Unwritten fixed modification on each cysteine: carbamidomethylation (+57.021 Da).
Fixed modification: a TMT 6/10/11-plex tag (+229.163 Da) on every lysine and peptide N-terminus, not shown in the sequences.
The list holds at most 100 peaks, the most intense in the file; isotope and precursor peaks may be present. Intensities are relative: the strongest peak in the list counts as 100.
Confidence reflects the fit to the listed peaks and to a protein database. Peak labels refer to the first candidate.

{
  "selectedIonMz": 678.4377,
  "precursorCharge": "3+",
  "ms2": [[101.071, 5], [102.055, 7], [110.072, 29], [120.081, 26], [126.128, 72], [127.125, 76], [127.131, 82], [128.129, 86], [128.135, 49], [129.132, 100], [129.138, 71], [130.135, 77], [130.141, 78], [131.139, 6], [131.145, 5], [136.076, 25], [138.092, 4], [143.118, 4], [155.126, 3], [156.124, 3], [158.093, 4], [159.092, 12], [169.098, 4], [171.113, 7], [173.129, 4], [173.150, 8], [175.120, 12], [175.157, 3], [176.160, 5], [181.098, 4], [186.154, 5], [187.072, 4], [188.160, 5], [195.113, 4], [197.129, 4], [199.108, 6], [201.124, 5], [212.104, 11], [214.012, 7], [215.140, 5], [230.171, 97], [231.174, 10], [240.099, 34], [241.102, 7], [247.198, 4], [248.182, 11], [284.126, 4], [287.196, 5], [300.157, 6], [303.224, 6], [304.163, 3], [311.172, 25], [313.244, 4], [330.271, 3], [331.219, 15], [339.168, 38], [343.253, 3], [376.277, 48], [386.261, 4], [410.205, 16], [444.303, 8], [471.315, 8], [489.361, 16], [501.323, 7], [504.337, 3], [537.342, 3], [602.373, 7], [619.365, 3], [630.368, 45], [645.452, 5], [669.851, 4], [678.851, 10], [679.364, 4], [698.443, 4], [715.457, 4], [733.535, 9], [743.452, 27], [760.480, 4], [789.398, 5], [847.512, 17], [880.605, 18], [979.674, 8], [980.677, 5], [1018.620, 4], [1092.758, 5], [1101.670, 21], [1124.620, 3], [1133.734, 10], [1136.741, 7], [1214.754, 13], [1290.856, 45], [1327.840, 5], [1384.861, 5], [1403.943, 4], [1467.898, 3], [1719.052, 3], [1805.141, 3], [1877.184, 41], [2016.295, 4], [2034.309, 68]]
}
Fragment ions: 102.055 immonium E | 120.081 immonium F | 126.128 reporter | 127.125 reporter | 127.131 reporter | 128.129 reporter | 128.135 reporter | 129.132 reporter | 129.138 reporter | 130.135 reporter | 130.141 reporter | 131.139 reporter | 131.145 reporter | 230.171 cleaved tag | 231.174 cleaved tag isotope | 300.157 LGE internal | 303.224 a1+ | 331.219 b1+ | 376.277 y1+ | 444.303 b2+ | 501.323 b3+ | 602.373 a4+ | 630.368 b4+ | 715.457 a5+ | 733.535 y2+ | 743.452 b5+ | 880.605 y3+ | 979.674 y4+ | 980.677 y4+ isotope | 1092.758 y5+ | 1290.856 y7+ | 1403.943 y8+
Leading candidate: TLGEIPTLVFKK
How sure: 99%
Lower-ranked matches: nothing close
Formula: C88[13C]12H168N17[15N]3O23
Monoisotopic mass: 2032.2905 Da
Precursor error: +0.4 ppm
Matched intensity: 64%
Backbone bonds with an ion: 10 of 11
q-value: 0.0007
From protein: Uncharacterized protein KIAA0232 (KIAA0232, Q92628)
Protein positions: 773-784
Precursor neutral mass: 2032.291 Da
Order taken from the database: P6-T7

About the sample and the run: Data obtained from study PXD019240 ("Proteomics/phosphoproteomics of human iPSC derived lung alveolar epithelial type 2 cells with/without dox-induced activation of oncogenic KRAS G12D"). Sample origin: Homo sapiens. Recorded for this sample: strain: iPSC line with NKX2-1 GFP and SFTPC tdTomato reporters; material: iPSC-derived alveolar epithelial type 2 cells; genotype: doxycycline-inducible KRAS G12D in AAVS1; extract: whole proteome; tmt mix: doxycycline vs vehicle. The proteins underwent trypsin digestion. Instrument of acquisition: Q Exactive HF-X. Fragment peaks have been charge-reduced to 1+ wherever their charge could be determined.